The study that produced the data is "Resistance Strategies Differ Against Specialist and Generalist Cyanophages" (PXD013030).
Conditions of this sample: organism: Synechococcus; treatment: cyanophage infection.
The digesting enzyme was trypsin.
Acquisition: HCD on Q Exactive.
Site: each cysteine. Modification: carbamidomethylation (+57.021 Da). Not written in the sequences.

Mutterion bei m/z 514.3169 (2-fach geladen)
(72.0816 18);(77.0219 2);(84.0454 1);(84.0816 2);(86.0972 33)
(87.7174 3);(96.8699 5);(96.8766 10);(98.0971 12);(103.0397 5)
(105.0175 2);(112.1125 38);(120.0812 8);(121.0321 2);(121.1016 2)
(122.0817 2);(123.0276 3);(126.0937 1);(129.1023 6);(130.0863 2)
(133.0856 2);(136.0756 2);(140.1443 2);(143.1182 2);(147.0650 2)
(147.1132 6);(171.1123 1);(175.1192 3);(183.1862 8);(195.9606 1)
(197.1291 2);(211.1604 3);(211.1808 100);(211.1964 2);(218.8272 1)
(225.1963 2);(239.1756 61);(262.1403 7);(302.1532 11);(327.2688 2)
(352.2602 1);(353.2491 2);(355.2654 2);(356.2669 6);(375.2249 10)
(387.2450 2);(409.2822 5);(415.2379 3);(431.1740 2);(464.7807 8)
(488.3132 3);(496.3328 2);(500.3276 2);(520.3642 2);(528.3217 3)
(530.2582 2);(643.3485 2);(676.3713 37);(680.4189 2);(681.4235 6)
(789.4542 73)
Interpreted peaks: y(1) at 147.1132 | y(2) at 262.1403 | y(3) at 375.2249 | y(4) at 488.3132 | y(6) at 676.3713 | y(7) at 789.4542 | b(1) at 126.0937 | b(2) at 239.1756 | b(3) at 352.2602 | b(4) at 409.2822 | y(1)-H2O at 129.1023 | y(1)-NH3 at 130.0863 | a(1) at 98.0971 | a(2) at 211.1808 | IG-CO internal at 143.1182 | IG internal at 171.1123 | IGM internal at 302.1532 | LIGM internal at 415.2379 | imm. V at 72.0816 | imm. K-NH3 at 84.0816 | imm. L/I at 86.0972
Assignment: [Delta:H(2)C(2)]-VLIGMLLDK - 80% / none of these - 20%
Observed mass: 1026.619 Da